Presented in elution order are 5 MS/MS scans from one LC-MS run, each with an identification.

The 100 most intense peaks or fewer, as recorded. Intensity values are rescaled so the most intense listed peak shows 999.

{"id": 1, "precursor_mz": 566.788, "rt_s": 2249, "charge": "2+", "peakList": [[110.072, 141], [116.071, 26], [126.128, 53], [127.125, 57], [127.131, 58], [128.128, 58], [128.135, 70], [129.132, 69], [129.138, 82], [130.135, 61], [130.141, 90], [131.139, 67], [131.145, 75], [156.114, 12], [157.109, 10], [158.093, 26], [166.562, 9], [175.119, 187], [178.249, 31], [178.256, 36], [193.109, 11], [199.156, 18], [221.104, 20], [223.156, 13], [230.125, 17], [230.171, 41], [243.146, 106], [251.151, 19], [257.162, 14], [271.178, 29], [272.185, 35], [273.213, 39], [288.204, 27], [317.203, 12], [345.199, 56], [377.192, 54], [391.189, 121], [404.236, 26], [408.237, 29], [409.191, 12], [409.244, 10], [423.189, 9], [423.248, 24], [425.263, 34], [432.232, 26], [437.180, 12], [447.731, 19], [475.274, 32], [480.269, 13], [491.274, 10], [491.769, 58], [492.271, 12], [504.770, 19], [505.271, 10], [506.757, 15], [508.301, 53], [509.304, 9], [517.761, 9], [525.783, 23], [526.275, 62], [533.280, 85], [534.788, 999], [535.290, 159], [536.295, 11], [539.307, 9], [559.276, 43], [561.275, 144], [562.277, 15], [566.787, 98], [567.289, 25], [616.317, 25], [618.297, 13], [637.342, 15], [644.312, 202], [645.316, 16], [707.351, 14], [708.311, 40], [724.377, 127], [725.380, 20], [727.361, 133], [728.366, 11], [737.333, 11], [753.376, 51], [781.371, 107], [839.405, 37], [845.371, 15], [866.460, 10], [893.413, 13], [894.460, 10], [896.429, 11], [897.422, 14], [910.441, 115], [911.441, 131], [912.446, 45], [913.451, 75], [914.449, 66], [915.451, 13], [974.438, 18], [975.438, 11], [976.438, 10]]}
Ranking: {"[TMT6plex]-DSEM[Oxidation]HIR": 0.99}
Annotated peaks:
m/z 110.072: immonium H
m/z 126.128: tag reporter
m/z 127.125: tag reporter
m/z 127.131: tag reporter
m/z 128.128: tag reporter
m/z 128.135: tag reporter
m/z 129.132: tag reporter
m/z 129.138: tag reporter
m/z 130.135: tag reporter
m/z 130.141: tag reporter
m/z 131.139: tag reporter
m/z 131.145: tag reporter
m/z 157.109: y1-18
m/z 158.093: y1-17
m/z 175.119: y1
m/z 230.171: cleaved tag
m/z 271.178: y2-17
m/z 288.204: y2
m/z 317.203: a1
m/z 345.199: b1
m/z 404.236: a2
m/z 408.237: y3-17
m/z 409.244: y3-17 13C
m/z 423.189: b5^2
m/z 425.263: y3
m/z 432.232: b2
m/z 508.301: y4-64
m/z 509.304: y4-64 13C
m/z 533.280: a3
m/z 534.788: p-64^2
m/z 535.290: p-64^2 13C
m/z 561.275: b3
m/z 562.277: b3 13C
m/z 566.787: p^2
m/z 567.289: p^2 13C
m/z 637.342: y5-64
m/z 644.312: b4-64
m/z 645.316: b4-64 13C
m/z 708.311: b4
m/z 724.377: y6-64
m/z 725.380: y6-64 13C
m/z 781.371: b5-64
m/z 845.371: b5
m/z 894.460: b6-64

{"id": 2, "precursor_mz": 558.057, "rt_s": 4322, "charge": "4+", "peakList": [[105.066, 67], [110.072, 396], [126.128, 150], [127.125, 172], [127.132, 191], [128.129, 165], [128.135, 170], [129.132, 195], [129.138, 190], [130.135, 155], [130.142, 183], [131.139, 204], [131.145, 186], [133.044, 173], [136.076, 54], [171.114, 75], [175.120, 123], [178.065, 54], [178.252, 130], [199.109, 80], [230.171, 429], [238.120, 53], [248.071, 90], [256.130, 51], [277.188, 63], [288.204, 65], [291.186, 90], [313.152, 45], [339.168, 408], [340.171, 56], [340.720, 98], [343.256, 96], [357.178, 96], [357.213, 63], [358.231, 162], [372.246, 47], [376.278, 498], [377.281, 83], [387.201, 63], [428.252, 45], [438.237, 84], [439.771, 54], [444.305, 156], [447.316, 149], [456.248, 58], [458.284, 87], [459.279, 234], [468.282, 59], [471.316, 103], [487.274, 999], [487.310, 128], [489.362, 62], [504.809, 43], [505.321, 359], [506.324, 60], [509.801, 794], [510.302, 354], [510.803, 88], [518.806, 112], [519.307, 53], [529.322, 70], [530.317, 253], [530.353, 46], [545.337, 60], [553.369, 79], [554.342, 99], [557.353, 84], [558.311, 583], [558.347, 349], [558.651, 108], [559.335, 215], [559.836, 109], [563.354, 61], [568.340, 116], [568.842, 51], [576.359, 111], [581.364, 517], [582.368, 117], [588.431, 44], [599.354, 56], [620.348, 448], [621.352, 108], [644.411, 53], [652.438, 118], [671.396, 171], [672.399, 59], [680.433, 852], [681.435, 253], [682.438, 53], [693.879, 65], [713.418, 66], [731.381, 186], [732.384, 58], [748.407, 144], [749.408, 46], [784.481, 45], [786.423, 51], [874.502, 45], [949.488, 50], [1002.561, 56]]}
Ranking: {"[TMT6plex]-ITHVPTGTVVSC[Carbamidomethyl]QDEK[TMT6plex]": 0.99}
Annotated peaks:
m/z 110.072: immonium H
m/z 126.128: tag reporter
m/z 127.125: tag reporter
m/z 127.132: tag reporter
m/z 128.129: tag reporter
m/z 128.135: tag reporter
m/z 129.132: tag reporter
m/z 129.138: tag reporter
m/z 130.135: tag reporter
m/z 130.142: tag reporter
m/z 131.139: tag reporter
m/z 131.145: tag reporter
m/z 133.044: immonium C(cam)
m/z 171.114: int PT-28
m/z 199.109: int PT
m/z 230.171: cleaved tag
m/z 238.120: int PTG-18
m/z 248.071: int SC[Carbamidomethyl]
m/z 256.130: int PTG
m/z 291.186: b3^2
m/z 340.720: b4^2
m/z 343.256: b1
m/z 357.178: int PTGT
m/z 357.213: int GTVV
m/z 376.278: y1
m/z 377.281: y1 13C
m/z 439.771: b6^2
m/z 444.305: b2
m/z 456.248: int PTGTV
m/z 459.279: b7-18^2
m/z 468.282: b7^2
m/z 487.310: y2-18
m/z 505.321: y2
m/z 506.324: y2 13C
m/z 509.801: b8-18^2
m/z 510.302: b8-18^2 13C
m/z 510.803: b8-18^2 13C2
m/z 518.806: b8^2
m/z 519.307: b8^2 13C
m/z 553.369: a3
m/z 563.354: b3-18
m/z 568.340: b9^2
m/z 568.842: b9^2 13C
m/z 581.364: b3
m/z 582.368: b3 13C
m/z 620.348: y3
m/z 621.352: y3 13C
m/z 652.438: a4
m/z 680.433: b4
m/z 681.435: b4 13C
m/z 682.438: b4 13C2
m/z 731.381: y4-17
m/z 732.384: y4-17 13C
m/z 748.407: y4
m/z 749.408: y4 13C

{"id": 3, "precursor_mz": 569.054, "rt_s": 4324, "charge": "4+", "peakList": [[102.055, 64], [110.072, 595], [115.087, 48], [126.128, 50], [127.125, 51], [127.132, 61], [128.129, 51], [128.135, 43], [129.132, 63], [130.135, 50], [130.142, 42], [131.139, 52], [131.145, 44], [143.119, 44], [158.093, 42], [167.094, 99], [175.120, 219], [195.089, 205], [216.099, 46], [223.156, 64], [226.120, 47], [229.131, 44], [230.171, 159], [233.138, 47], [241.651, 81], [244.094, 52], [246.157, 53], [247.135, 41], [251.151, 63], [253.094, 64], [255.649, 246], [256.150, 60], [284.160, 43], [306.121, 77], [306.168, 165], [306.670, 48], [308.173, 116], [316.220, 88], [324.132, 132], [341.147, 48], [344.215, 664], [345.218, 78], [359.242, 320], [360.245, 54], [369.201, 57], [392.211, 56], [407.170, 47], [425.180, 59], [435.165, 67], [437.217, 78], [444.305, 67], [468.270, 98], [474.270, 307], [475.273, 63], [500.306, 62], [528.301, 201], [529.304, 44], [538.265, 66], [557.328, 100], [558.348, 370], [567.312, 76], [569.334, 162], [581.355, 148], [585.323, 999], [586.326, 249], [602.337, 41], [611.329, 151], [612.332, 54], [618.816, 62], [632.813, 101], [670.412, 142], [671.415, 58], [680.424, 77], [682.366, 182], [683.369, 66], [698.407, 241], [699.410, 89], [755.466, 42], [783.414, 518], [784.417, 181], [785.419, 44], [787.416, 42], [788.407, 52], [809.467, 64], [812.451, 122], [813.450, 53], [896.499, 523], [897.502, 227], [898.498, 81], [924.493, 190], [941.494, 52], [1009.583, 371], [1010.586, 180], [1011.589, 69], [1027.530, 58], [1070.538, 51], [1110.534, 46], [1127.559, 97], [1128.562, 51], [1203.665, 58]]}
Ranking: {"[TMT6plex]-NPSGLNEEGHLITAHDLAR": 0.99}
Annotated peaks:
m/z 102.055: immonium E
m/z 110.072: immonium H
m/z 126.128: tag reporter
m/z 127.125: tag reporter
m/z 127.132: tag reporter
m/z 128.129: tag reporter
m/z 128.135: tag reporter
m/z 129.132: tag reporter
m/z 130.135: tag reporter
m/z 130.142: tag reporter
m/z 131.139: tag reporter
m/z 131.145: tag reporter
m/z 158.093: y1-17
m/z 167.094: int GH-28
m/z 175.120: y1
m/z 195.089: int GH
m/z 216.099: int NE-28
m/z 223.156: int HL-28
m/z 229.131: y2-17
m/z 230.171: cleaved tag
m/z 244.094: int NE
m/z 246.157: y2
m/z 251.151: int HL
m/z 253.094: int HD
m/z 306.121: int EGH-18
m/z 306.168: y5^2
m/z 306.670: y5^2 13C
m/z 308.173: int GHL
m/z 316.220: a1
m/z 324.132: int EGH
m/z 344.215: b1
m/z 345.218: b1 13C
m/z 359.242: y3
m/z 360.245: y3 13C
m/z 392.211: y7^2
m/z 425.180: int TAHD
m/z 437.217: int EGHL
m/z 474.270: y4
m/z 475.273: y4 13C
m/z 500.306: a3
m/z 528.301: b3
m/z 529.304: b3 13C
m/z 557.328: a4
m/z 567.312: b4-18
m/z 585.323: b4
m/z 586.326: b4 13C
m/z 602.337: y11^2
m/z 611.329: y5
m/z 612.332: y5 13C
m/z 632.813: b10^2
m/z 670.412: a5
m/z 671.415: a5 13C
m/z 682.366: y6
m/z 683.369: y6 13C
m/z 698.407: b5
m/z 699.410: b5 13C
m/z 783.414: y7
m/z 784.417: y7 13C
m/z 785.419: y7 13C2
m/z 787.416: b13-18^2
m/z 788.407: y14^2
m/z 812.451: b6
m/z 813.450: b6 13C
m/z 896.499: y8
m/z 897.502: y8 13C
m/z 898.498: y8 13C2
m/z 941.494: b7
m/z 1009.583: y9
m/z 1010.586: y9 13C
m/z 1011.589: y9 13C2
m/z 1070.538: b8
m/z 1110.534: b9-17
m/z 1127.559: b9
m/z 1128.562: b9 13C
m/z 1203.665: y11

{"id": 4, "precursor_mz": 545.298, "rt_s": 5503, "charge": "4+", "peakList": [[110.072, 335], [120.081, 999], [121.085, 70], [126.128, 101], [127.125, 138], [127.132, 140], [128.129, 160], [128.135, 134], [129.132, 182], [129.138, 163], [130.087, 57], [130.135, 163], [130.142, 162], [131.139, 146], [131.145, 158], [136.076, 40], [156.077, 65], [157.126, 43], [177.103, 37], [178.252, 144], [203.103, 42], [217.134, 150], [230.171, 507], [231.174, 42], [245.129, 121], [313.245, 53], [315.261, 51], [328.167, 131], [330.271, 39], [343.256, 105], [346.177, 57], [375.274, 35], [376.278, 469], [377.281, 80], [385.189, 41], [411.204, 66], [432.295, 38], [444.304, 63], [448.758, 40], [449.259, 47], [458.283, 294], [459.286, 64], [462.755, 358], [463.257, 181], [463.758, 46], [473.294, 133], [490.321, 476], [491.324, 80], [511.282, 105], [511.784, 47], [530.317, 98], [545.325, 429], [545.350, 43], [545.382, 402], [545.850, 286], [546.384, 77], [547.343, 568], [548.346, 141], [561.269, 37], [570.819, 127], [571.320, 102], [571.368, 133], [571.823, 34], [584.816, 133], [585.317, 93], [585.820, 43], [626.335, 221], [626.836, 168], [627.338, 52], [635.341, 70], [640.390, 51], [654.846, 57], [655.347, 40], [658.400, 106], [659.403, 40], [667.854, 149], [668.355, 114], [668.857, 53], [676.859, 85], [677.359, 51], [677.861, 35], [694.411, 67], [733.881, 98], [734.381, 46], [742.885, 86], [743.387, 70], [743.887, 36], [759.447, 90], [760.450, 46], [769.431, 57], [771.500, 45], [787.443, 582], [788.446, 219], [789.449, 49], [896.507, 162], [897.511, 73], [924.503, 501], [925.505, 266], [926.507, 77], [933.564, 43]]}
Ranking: {"[TMT6plex]-IDISEHPFTTNFGNK[TMT6plex]": 0.99}
Annotated peaks:
m/z 110.072: immonium H
m/z 120.081: immonium F
m/z 121.085: immonium F 13C
m/z 126.128: tag reporter
m/z 127.125: tag reporter
m/z 127.132: tag reporter
m/z 128.129: tag reporter
m/z 128.135: tag reporter
m/z 129.132: tag reporter
m/z 129.138: tag reporter
m/z 130.135: tag reporter
m/z 130.142: tag reporter
m/z 131.139: tag reporter
m/z 131.145: tag reporter
m/z 203.103: int TT
m/z 217.134: int PF-28
m/z 230.171: cleaved tag
m/z 231.174: cleaved tag 13C
m/z 245.129: int PF
m/z 315.261: a1
m/z 328.167: int PFT-18
m/z 343.256: b1
m/z 346.177: int PFT
m/z 376.278: y1
m/z 377.281: y1 13C
m/z 458.283: b2
m/z 459.286: b2 13C
m/z 462.755: b6^2
m/z 463.257: b6^2 13C
m/z 463.758: b6^2 13C2
m/z 473.294: y2-17
m/z 490.321: y2
m/z 491.324: y2 13C
m/z 511.282: b7^2
m/z 511.784: b7^2 13C
m/z 530.317: y3-17
m/z 547.343: y3
m/z 548.346: y3 13C
m/z 561.269: int PFTTN
m/z 571.368: b3
m/z 584.816: b8^2
m/z 585.317: b8^2 13C
m/z 585.820: b8^2 13C2
m/z 626.335: b9-18^2
m/z 626.836: b9-18^2 13C
m/z 627.338: b9-18^2 13C2
m/z 635.341: b9^2
m/z 640.390: b4-18
m/z 658.400: b4
m/z 659.403: b4 13C
m/z 676.859: b10-18^2
m/z 677.359: b10-18^2 13C
m/z 677.861: b10-18^2 13C2
m/z 694.411: y4
m/z 733.881: b11-18^2
m/z 734.381: b11-18^2 13C
m/z 742.885: b11^2
m/z 743.387: b11^2 13C
m/z 743.887: b11^2 13C2
m/z 759.447: a5
m/z 760.450: a5 13C
m/z 769.431: b5-18
m/z 787.443: b5
m/z 788.446: b5 13C
m/z 789.449: b5 13C2
m/z 896.507: a6
m/z 897.511: a6 13C
m/z 924.503: b6
m/z 925.505: b6 13C
m/z 926.507: b6 13C2

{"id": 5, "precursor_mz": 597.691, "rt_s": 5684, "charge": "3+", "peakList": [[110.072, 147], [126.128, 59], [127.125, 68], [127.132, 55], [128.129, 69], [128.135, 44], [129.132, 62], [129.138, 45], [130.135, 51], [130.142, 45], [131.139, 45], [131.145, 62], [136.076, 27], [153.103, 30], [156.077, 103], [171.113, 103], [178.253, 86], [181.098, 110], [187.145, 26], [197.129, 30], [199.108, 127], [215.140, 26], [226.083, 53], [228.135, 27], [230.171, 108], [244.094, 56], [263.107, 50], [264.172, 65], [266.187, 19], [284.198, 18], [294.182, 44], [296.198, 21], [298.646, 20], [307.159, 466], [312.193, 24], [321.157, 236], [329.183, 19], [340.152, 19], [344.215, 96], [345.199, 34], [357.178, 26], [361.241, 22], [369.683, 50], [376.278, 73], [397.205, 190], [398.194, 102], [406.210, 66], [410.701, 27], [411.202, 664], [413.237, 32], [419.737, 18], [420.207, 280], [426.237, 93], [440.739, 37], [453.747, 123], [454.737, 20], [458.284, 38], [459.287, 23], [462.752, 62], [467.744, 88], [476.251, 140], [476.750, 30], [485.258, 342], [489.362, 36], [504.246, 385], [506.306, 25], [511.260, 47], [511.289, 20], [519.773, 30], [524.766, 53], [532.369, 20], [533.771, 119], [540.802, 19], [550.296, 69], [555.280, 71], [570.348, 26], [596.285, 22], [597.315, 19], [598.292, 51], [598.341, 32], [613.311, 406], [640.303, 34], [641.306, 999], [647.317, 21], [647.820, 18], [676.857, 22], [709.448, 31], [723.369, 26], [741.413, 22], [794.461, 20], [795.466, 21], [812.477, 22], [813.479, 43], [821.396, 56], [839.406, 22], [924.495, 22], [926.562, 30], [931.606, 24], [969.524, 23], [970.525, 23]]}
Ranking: {"[TMT6plex]-NGPVGSVELGYLK[TMT6plex]": 0.90}
Annotated peaks:
m/z 126.128: tag reporter
m/z 127.125: tag reporter
m/z 127.132: tag reporter
m/z 128.129: tag reporter
m/z 128.135: tag reporter
m/z 129.132: tag reporter
m/z 129.138: tag reporter
m/z 130.135: tag reporter
m/z 130.142: tag reporter
m/z 131.139: tag reporter
m/z 131.145: tag reporter
m/z 136.076: immonium Y
m/z 230.171: cleaved tag
m/z 344.215: b1
m/z 376.278: y1
m/z 489.362: y2
m/z 709.448: y4
m/z 741.413: b6
m/z 969.524: b8
m/z 970.525: b8 13C

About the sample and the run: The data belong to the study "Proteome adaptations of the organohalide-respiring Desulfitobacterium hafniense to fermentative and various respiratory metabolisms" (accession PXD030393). The sample analysed here came from Desulfitobacterium hafniense DCB-2. Recorded for this sample: strain: DCB-2; material: cells; extract: OFF-Gel peptide fraction; fraction: 05. The protease here was trypsin. MS2 spectra: HCD, acquired on Orbitrap Fusion Lumos.